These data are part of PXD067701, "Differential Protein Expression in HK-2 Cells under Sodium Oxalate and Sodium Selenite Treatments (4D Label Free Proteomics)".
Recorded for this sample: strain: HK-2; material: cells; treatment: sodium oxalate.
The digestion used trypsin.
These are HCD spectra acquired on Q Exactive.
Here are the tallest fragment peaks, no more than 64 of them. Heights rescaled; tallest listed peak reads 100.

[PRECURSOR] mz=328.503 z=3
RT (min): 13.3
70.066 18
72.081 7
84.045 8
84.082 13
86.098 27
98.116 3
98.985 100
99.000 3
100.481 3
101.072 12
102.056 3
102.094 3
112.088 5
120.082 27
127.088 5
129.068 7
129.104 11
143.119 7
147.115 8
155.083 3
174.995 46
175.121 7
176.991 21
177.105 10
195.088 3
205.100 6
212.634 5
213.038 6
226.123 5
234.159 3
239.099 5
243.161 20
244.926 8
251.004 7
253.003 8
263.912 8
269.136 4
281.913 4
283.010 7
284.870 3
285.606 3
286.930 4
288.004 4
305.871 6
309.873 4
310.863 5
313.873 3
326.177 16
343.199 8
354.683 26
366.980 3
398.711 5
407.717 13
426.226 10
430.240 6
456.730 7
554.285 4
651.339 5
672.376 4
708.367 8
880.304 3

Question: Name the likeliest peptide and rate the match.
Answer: AGFGPQHNR
P(correct): 0.99
Other contenders: n/a

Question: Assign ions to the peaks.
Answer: 175.121 y1 | 426.226 y3 | 554.285 y4 | 651.339 y5 | 326.177 y5^2 | 708.367 y6 | 354.683 y6^2 | 456.730 y8^2 | 129.068 b2 | 205.100 y3-NH3^2 | 269.136 y4-NH3^2 | 101.072 a2 | 70.066 P immonium | 84.045 Q-NH3 immonium | 112.088 R-NH3 immonium | 120.082 F immonium

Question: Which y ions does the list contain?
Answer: y1, y3, y4, y5, y6 and y8.

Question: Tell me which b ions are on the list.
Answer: b2.

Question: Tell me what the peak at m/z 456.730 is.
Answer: Identity of m/z 456.730: y8^2 - the last 8 residues (GFGPQHNR), charge 2+.